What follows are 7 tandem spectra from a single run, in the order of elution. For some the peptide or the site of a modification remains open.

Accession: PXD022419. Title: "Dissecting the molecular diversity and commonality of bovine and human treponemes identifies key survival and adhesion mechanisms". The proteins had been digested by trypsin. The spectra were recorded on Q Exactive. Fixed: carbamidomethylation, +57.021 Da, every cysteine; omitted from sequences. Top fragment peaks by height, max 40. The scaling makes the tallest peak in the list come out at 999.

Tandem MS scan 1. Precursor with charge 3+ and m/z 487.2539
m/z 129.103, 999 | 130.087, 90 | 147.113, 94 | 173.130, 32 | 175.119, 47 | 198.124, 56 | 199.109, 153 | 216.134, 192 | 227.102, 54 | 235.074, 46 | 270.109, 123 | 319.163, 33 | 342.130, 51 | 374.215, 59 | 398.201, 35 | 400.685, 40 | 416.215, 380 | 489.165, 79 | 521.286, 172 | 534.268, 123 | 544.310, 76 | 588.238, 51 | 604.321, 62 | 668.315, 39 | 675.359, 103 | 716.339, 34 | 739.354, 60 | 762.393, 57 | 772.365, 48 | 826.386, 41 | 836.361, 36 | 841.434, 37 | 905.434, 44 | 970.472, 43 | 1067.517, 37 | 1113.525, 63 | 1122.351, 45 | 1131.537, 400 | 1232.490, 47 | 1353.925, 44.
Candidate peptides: {"ISKPEDM(ox)VKPGDK": 0.99}
Precursor mass error: +0.7 ppm
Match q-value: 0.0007
From protein: Cytidylate kinase (cmk, S6A0W4)
Measured neutral mass: 1458.740 Da
Marked peaks:
* 147.113 = y1
* 319.163 = y3
* 416.215 = y4
* 544.310 = y5
* 905.434 = y8
* 1131.537 = y10
* 129.103 = y1-H2O
* 130.087 = y1-NH3
* 398.201 = y4-H2O
* 1113.525 = y10-H2O
* 173.130 = a2
* 270.109 = int. PGD
* 342.130 = int. PED
* 489.165 = int. PEDM(ox)
* 588.238 = int. PEDM(ox)V
Further peaks fit a co-eluting peptide: M(ox)SAM(ox)FAQR, 2+, precursor 487.22. Ions: y1 175.119, b2 235.074, y3 374.215, y4 521.286, y5 668.315, y6 739.354, y7 826.386

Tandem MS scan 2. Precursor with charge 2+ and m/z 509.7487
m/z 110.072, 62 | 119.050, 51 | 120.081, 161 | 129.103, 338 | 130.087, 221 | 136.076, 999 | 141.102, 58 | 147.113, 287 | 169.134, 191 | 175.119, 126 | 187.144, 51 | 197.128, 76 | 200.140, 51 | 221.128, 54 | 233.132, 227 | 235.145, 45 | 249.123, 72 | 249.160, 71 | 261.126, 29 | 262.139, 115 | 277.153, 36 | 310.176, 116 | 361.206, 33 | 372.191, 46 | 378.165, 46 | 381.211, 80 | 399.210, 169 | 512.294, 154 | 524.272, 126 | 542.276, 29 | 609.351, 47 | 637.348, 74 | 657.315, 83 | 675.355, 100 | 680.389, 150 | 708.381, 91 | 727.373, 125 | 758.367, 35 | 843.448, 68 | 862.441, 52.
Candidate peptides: {"M(ox)LTFEAYK": 0.95}
Precursor mass error: -1.2 ppm
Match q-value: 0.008
From protein: Tyrosine--tRNA ligase (tyrS, S6A1P5)
Measured neutral mass: 1017.483 Da
Marked peaks:
* 147.113 = y1
* 310.176 = y2
* 381.211 = y3
* 657.315 = y5
* 758.367 = y6
* 261.126 = b2
* 129.103 = y1-H2O
* 130.087 = y1-NH3
* 197.128 = b2-CH4SO
* 233.132 = a2
* 221.128 = int. TF-CO
* 249.123 = int. TF
* 378.165 = int. TFE
* 120.081 = Imm-F
* 136.076 = Imm-Y

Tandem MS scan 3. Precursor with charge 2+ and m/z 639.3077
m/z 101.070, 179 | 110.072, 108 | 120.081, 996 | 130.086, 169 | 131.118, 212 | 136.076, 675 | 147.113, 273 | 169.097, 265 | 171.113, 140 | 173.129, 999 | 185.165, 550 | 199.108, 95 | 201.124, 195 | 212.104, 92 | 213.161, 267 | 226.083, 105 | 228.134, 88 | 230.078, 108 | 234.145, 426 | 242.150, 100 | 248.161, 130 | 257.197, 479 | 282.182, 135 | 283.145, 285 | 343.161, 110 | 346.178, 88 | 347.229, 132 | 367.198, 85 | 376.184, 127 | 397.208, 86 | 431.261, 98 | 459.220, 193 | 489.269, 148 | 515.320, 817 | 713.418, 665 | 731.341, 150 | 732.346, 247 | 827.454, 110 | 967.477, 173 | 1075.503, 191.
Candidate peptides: {"FYDTYVLGGDK": 0.90}
Precursor mass error: +2.6 ppm
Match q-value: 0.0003
From protein: Dicarboxylate transporter periplasmic dicarboxylate-binding protein (TPE_0280, S6A2L2)
Measured neutral mass: 1276.601 Da
Marked peaks:
* 147.113 = y1
* 376.184 = y4
* 489.269 = y5
* 967.477 = y9
* 130.086 = y1-NH3
* 367.198 = y7-H2O²⁺
* 283.145 = a2
* 228.134 = int. LGG
* 230.078 = int. GGD
* 343.161 = int. LGGD
* 120.081 = Imm-F
* 136.076 = Imm-Y

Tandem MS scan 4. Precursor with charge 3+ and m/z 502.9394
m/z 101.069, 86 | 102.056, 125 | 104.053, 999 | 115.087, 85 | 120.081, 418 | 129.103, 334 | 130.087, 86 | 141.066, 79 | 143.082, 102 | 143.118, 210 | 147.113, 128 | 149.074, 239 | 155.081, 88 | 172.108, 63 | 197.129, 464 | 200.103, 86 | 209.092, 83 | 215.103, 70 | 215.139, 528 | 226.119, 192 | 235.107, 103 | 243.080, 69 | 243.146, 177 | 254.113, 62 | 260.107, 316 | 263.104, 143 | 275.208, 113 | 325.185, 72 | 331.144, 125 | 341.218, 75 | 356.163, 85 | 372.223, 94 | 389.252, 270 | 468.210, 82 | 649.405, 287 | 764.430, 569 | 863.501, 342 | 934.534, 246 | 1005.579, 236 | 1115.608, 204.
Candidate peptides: {"ELMQAAVDFLNKK": 0.99}
Precursor mass error: +3.4 ppm
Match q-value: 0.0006
From protein: Peptidase T (pepT, S5ZNZ6)
Measured neutral mass: 1505.796 Da
Marked peaks:
* 147.113 = y1
* 275.208 = y2
* 389.252 = y3
* 649.405 = y5
* 764.430 = y6
* 863.501 = y7
* 934.534 = y8
* 1005.579 = y9
* 129.103 = y1-H2O
* 130.087 = y1-NH3
* 372.223 = y3-NH3
* 356.163 = b3-H2O
* 102.056 = a1
* 215.139 = a2
* 115.087 = int. AA-CO
* 143.082 = int. AA
* 172.108 = int. QA-CO
* 200.103 = int. QA
* 215.103 = int. VD
* 235.107 = int. DF-CO
* 243.146 = int. NK
* 260.107 = int. MQ
* 263.104 = int. DF
* 331.144 = int. MQA
* 104.053 = Imm-M
* 120.081 = Imm-F

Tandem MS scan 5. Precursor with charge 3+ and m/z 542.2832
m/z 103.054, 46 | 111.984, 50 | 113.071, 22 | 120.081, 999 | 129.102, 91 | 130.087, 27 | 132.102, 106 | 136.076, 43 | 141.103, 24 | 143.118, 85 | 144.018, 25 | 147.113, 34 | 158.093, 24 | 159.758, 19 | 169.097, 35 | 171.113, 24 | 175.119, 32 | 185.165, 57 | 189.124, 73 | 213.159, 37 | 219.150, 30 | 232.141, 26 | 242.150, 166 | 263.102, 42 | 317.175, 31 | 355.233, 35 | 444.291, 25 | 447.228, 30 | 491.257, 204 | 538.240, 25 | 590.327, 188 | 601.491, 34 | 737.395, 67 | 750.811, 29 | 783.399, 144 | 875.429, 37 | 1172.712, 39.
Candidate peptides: {"IQIVGDDFFVTNTR": 0.90}
Precursor mass error: +1.3 ppm
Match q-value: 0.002
From protein: Enolase (eno, S5ZXQ7)
Measured neutral mass: 1623.828 Da
Marked peaks:
* 175.119 = y1
* 491.257 = y4
* 590.327 = y5
* 737.395 = y6
* 242.150 = b2
* 355.233 = b3
* 158.093 = y1-NH3
* 185.165 = int. IV-CO
* 213.159 = int. IV
* 263.102 = int. DF
* 120.081 = Imm-F

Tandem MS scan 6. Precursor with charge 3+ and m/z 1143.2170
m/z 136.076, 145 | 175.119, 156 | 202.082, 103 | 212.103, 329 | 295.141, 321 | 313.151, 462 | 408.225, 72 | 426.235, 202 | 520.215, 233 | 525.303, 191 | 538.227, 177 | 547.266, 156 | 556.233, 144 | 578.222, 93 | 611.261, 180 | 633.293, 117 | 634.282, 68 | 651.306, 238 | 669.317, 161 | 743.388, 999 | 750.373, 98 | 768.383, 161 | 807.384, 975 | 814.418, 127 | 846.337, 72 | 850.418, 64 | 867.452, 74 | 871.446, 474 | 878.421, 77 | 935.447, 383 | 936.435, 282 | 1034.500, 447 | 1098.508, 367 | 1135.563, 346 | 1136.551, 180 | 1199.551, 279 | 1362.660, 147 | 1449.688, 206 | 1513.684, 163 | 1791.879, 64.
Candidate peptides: {"ENPNTIVVAGGDNYQGTAISNLTYGAPVSAM(ox)MR": 0.50, "ENPNTIVVAGGDNYQGTAISNLTYGAPVSAMM(ox)R": 0.40}
The doubt is over which residue is modified.
From protein: 5'-nucleotidase (TPE_0395, S6A2R0)
Measured neutral mass: 3426.629 Da
Marked peaks for the first candidate:
* 175.119 = y1
* 611.261 = y5
* 807.384 = y7
* 878.421 = y8
* 935.447 = y9
* 1098.508 = y10
* 1199.551 = y11
* 1513.684 = y14
* 556.233 = b5
* 669.317 = b6
* 768.383 = b7
* 867.452 = b8
* 547.266 = y5-CH4SO
* 743.388 = y7-CH4SO
* 814.418 = y8-CH4SO
* 871.446 = y9-CH4SO
* 1034.500 = y10-CH4SO
* 538.227 = b5-H2O
* 651.306 = b6-H2O
* 750.373 = b7-H2O
* 850.418 = b8-NH3
* 313.151 = a3
* 202.082 = int. SN
* 212.103 = int. NP
* 426.235 = int. PNTI
* 525.303 = int. PNTIV
* 136.076 = Imm-Y

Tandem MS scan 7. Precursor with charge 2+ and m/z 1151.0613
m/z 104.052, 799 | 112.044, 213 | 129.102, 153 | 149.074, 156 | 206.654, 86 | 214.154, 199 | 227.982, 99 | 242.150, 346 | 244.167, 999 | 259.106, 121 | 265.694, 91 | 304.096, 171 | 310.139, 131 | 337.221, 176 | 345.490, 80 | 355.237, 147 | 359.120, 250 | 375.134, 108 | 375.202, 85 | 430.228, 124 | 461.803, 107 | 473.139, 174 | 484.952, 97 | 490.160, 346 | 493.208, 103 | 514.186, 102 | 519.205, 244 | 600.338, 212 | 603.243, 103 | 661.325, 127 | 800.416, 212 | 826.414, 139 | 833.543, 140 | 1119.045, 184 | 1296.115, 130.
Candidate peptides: {"MQDDITDGVNWLIAEGIADPK": 0.90}
Precursor mass error: +3.7 ppm
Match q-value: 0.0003
From protein: Peptidase S9 prolyl oligopeptidase active sitedomain-containing protein (TPE_2272, S6A4T1)
Measured neutral mass: 2300.108 Da
Marked peaks:
* 244.167 = y2
* 430.228 = y4
* 600.338 = y6
* 800.416 = y8
* 375.134 = b3
* 490.160 = b4
* 603.243 = b5
* 129.102 = y1-H2O
* 473.139 = b4-NH3
* 242.150 = int. GIA
* 359.120 = int. QDD
* 104.052 = Imm-M